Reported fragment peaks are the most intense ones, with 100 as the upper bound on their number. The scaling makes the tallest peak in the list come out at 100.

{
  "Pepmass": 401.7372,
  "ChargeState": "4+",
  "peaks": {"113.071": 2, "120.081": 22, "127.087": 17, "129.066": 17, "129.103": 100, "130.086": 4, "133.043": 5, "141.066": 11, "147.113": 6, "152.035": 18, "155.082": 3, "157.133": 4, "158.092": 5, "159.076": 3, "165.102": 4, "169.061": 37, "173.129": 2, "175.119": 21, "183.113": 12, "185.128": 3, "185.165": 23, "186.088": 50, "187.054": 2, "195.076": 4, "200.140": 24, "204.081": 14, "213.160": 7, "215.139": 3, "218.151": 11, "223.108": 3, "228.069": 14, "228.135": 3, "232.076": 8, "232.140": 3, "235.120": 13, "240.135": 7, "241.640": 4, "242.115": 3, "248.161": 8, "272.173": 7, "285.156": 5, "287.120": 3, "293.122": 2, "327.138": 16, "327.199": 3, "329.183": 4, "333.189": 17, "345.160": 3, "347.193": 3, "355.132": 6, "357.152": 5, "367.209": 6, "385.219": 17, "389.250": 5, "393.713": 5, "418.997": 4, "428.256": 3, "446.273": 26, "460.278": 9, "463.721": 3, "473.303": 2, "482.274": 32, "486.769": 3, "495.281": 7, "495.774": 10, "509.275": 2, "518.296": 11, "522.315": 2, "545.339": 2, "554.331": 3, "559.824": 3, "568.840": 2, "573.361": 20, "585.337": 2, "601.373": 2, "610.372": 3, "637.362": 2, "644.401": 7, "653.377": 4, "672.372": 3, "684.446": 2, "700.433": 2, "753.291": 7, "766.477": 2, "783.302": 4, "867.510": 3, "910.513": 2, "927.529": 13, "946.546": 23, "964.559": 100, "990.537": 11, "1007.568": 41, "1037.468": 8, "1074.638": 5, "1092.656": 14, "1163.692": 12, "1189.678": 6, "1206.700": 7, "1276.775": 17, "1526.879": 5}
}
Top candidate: GQVLAKPGSIK[Carbamyl]PHTK [0.55] or GQVLAK[Carbamyl]PGSIKPHTK [0.30] or something unlisted [0.15]
The site of the modification is ambiguous.
Ion assignments (best match):
m/z 147.113: y1
m/z 248.161: y2
m/z 385.219: y3
m/z 482.274: y4
m/z 241.640: y4^2
m/z 653.377: y5
m/z 910.513: y8
m/z 1007.568: y9
m/z 1206.700: y11
m/z 186.088: b2
m/z 285.156: b3
m/z 610.372: b12^2
m/z 129.103: y1-18
m/z 130.086: y1-17
m/z 367.209: y3-18
m/z 990.537: y9-17
m/z 495.281: y9-18^2
m/z 495.774: y9-17^2
m/z 559.824: y10-17^2
m/z 1189.678: y11-17
m/z 169.061: b2-17
m/z 158.092: a2
m/z 242.115: internal-PGS

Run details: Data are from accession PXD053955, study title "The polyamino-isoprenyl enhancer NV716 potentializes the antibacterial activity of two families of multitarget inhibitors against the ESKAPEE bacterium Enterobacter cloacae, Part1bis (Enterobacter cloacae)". The sample analysed here came from Enterobacter cloacae. Experimental condition: strain: ATCC 23355; material: cell lysate; extract: streptavidin enrichment of click-labelled proteins. Digestion was done with trypsin. Instrument for these spectra: Q Exactive Plus. Peaks come from MaxQuant's processed lists, in which most multiply charged fragments are given as 1+.